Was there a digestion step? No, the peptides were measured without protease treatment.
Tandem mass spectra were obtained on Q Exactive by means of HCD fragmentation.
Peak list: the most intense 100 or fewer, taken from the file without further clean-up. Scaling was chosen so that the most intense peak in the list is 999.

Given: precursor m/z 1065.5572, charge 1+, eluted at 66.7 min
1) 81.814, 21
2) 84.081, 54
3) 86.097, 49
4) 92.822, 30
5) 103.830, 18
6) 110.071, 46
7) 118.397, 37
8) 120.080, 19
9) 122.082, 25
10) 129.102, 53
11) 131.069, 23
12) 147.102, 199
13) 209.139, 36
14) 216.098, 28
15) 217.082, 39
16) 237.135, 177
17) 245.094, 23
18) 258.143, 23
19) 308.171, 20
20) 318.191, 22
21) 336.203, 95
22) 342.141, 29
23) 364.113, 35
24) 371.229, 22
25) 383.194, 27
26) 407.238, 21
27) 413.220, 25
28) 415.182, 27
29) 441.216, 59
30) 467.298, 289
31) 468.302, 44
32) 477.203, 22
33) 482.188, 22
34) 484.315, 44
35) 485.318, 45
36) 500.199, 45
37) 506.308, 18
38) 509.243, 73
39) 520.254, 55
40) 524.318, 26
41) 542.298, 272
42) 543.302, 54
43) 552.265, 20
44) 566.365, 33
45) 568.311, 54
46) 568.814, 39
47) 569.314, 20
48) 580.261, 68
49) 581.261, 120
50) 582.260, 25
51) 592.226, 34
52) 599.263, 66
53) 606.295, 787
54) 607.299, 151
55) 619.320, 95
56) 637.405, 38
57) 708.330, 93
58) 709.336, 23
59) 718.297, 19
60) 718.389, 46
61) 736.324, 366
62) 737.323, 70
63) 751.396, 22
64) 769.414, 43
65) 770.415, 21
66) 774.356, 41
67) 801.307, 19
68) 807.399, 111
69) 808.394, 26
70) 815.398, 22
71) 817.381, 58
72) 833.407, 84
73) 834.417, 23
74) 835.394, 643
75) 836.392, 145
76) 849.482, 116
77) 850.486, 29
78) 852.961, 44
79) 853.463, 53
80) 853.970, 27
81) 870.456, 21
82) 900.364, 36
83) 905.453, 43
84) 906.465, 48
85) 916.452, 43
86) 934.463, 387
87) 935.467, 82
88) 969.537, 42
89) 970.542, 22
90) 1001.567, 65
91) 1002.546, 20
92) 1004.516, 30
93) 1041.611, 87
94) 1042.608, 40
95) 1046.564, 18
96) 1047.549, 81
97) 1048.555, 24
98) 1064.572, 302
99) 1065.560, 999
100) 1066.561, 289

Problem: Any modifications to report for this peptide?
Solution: Negative.

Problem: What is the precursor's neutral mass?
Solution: The value is 1064.550 Da, the product of (m/z − 1.00728) and 1.

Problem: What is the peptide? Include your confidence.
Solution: SEPDAVHVVL - 99%

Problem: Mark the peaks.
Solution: 1065.560 p, 835.394 b8, 934.463 b9, 736.324 b7, 467.298 y4, 1066.561 p isotope, 836.392 b8 isotope, 581.261 b6-18, 849.482 y8, 807.399 a8, 619.320 int. PDAVHV, 336.203 int. VHV, 708.330 a7, 935.467 b9 isotope, 1047.549 p-18, 737.323 b7 isotope, 599.263 b6, 817.381 b8-18, 520.254 int. PDAVH, 86.097 L/I immonium, 906.465 a9, 110.071 H immonium, 500.199 b5, 468.302 y4 isotope, 916.452 b9-18, 217.082 b2, 637.405 y6, 566.365 y5, 850.486 y8 isotope, 383.194 int. PDAV, 582.260 b6-18 isotope, 1048.555 p-18 isotope, 709.336 a7 isotope, 482.188 b5-18, 407.238 int. AVHV, 308.171 int. AVH

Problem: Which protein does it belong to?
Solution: Glutamine amidotransferase-like class 1 domain-containing protein 1 (GATD1, Q8NB37), residues 183 to 192.

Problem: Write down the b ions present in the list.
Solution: b2, b5, b6, b7, b8 and b9.